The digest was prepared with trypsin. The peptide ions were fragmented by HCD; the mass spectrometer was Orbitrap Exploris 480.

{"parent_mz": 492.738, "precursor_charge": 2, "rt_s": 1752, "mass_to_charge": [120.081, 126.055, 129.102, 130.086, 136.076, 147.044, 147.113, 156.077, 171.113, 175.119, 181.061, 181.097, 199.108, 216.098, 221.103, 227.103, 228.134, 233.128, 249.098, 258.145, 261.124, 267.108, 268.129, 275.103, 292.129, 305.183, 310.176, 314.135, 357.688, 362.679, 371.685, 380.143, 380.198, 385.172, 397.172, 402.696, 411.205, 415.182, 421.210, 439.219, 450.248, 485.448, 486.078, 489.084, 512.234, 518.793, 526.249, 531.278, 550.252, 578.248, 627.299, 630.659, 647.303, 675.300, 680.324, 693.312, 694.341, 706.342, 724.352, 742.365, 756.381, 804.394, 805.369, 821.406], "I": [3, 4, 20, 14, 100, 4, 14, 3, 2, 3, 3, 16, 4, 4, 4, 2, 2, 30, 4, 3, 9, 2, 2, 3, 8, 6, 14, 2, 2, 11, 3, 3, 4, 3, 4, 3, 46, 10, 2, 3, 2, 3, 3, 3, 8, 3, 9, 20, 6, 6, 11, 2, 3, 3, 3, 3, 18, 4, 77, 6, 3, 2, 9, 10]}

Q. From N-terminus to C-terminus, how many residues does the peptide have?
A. Peptide length = 8 residues.

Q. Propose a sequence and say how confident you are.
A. YPPTSEYK
Confidence in the match: 0.99

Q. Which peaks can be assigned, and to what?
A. 136.076 immonium Y; 724.352 y6; 411.205 y7(2+); 233.128 a2; 129.102 y1-H2O; 181.097 internal PT-H2O; 130.086 y1-NH3; 147.113 y1; 310.176 y2; 627.299 y5; 362.679 y6(2+); 415.182 internal PTSE; 821.406 y7; 526.249 y4; 261.124 b2; 512.234 internal PPTSE; 578.248 internal PTSEY; 706.342 y6-H2O; 199.108 internal PT; 675.300 b6; 647.303 a6; 402.696 y7-NH3(2+); 380.143 internal SEY; 439.219 y3; 421.210 y3-H2O; 171.113 internal PT-CO

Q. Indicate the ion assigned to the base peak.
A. Assignment for m/z 136.076: immonium Y, i.e. the immonium ion of tyrosine.

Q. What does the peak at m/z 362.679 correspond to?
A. m/z 362.679 is labelled y6(2+), which refers to the last 6 residues (PTSEYK), charge 2+.